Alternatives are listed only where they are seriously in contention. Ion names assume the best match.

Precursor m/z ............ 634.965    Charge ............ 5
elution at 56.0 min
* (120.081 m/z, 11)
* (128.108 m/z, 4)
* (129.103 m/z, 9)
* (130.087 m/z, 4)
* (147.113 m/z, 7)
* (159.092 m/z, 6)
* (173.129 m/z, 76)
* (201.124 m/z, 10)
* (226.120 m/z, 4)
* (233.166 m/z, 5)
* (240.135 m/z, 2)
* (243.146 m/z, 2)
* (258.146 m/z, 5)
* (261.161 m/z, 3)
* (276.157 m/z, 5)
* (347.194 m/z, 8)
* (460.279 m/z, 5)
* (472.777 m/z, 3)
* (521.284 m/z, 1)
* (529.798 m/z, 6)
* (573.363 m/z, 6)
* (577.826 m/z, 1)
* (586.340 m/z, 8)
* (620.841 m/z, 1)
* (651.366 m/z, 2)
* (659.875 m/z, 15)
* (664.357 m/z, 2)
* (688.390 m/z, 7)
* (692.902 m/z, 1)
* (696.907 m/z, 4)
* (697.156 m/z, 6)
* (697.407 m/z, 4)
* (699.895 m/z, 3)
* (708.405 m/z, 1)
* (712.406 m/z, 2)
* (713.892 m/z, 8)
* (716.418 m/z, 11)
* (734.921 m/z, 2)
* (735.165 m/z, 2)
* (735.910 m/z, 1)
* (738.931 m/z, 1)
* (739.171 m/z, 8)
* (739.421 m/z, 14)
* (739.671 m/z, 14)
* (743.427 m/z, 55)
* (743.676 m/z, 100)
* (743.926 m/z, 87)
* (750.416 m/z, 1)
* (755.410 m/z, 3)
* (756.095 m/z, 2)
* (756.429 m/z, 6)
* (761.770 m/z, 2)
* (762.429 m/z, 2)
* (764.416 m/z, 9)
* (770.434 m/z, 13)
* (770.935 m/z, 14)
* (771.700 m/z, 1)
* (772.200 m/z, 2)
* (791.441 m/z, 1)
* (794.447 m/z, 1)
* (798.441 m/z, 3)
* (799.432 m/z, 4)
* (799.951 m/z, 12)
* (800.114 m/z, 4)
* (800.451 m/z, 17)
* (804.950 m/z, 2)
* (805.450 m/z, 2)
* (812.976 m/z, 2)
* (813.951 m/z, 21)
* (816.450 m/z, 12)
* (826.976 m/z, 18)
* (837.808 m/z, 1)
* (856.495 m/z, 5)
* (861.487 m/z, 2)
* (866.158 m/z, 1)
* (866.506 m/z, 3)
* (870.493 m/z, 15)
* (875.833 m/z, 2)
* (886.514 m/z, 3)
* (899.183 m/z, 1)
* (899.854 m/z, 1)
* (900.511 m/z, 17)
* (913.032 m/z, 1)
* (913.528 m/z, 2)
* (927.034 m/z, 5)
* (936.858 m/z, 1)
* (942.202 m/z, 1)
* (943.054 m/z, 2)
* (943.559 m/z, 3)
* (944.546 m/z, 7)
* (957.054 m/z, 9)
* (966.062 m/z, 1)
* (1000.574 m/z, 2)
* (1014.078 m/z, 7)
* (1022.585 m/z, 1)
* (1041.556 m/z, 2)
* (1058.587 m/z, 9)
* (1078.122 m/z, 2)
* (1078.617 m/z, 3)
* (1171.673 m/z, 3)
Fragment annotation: {"147.11": "y1 +K", "276.16": "y2 +E", "347.19": "y3 +A", "460.28": "y4 +L", "573.36": "y5 +L", "688.39": "y6 +D", "816.45": "y7 +Q", "944.55": "y8 +K", "472.78": "y8++", "1058.59": "y9 +N", "529.80": "y9++", "1171.67": "y10 +L", "586.34": "y10++", "659.88": "y11++ +F", "716.42": "y12++ +L", "201.12": "b2 +SI", "664.36": "b10++", "764.42": "b12++ +IS", "813.95": "b13++ +V", "870.49": "b14++ +I", "927.03": "b15++ +L", "1000.57": "b16++ +F", "942.20": "b23+++", "129.10": "y1-H2O", "130.09": "y1-NH3", "258.15": "y2-H2O", "798.44": "y7-H2O", "1041.56": "y9-NH3", "521.28": "y9-NH3++", "577.83": "y10-NH3++", "651.37": "y11-NH3++", "755.41": "b12-H2O++", "804.95": "b13-H2O++", "861.49": "b14-H2O++", "173.13": "a2", "120.08": "imm F", "159.09": "imm W", "805.45": "b13-H2O++ isotope"}
Call: SIWNNRWLRTISVILFLNKQDLLAEK (prob. 99%)
Chemical formula: C147H236N40O38 | Explained intensity: 38% | Protein: Guanine nucleotide-binding protein G(s) subunit alpha isoforms short (GNAS, P63092) | Location: 275-300 | Residues whose order the peaks leave open: S1-I2, W3-T10, I11-S12

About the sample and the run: Biological source: Homo sapiens. Protein cleavage by trypsin. Fragmentation was done with HCD.